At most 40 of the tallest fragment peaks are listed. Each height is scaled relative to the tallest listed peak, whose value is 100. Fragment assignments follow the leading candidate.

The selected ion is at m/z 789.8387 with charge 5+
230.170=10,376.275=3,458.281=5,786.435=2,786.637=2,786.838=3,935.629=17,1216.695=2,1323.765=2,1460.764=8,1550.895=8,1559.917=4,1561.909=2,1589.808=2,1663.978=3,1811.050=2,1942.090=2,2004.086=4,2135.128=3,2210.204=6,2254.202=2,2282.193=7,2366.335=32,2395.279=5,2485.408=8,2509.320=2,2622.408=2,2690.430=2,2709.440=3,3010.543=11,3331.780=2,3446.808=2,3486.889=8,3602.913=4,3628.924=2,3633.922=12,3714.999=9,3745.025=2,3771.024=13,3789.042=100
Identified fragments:
376.28 → y_1 +K[TMT6plex]
935.63 → y_4 +TTK[TMT6plex]
1323.77 → y_7 +SWD
1550.90 → y_10 +GGL
1663.98 → y_11 +I
1811.05 → y_12 +F
1942.09 → y_13 +M
2485.41 → y_16 +EGK[TMT6plex]
3602.91 → y_24
458.28 → b_2 +[TMT6plex]-ID
1216.70 → b_7
1460.76 → b_9 +ED
1589.81 → b_10 +E
2004.09 → b_12 +GK[TMT6plex]
2135.13 → b_13 +M
2282.19 → b_14 +F
2395.28 → b_15 +I
2509.32 → b_17 +GG
2622.41 → b_18 +L
2709.44 → b_19 +S
3010.54 → b_21 +WD
2254.20 → a_14
786.44 → precursor-NH3^5+
230.17 → intact tag
786.64 → precursor-NH3^5+ isotope
786.84 → precursor-NH3^5+ 2nd isotope
ID: [TMT6plex]-IDASK[TMT6plex]NEEDEGK[TMT6plex]MFIGGLSWDTTK[TMT6plex]K[TMT6plex] (confident)
PTMs: a TMT 6/10/11-plex tag on the N-terminus, a TMT 6/10/11-plex tag on K5, a TMT 6/10/11-plex tag on K12, a TMT 6/10/11-plex tag on K24 and a TMT 6/10/11-plex tag on K25
Elemental formula: C161[13C]20H291N36[15N]5O53S
Calculated monoisotopic mass: 3944.1579 Da
Precursor error: -0.2 ppm
Explained intensity: 39%
From protein: Isoform 2 of Heterogeneous nuclear ribonucleoprotein D0 (HNRNPD, Q14103-2)
Residues: 68-92
Measured neutral mass: 3944.157 Da

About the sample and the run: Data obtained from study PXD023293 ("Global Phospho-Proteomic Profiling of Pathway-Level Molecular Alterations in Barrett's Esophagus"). organism=Homo sapiens. Sample conditions: material: esophageal biopsy; multiplexed: Barrett's esophagus, paired adjacent normal and non-Barrett's control biopsies. The peptides come from proteins digested with trypsin. Instrument = Q Exactive HF-X. Fragments with a clear isotope pattern were recalculated as singly charged ions.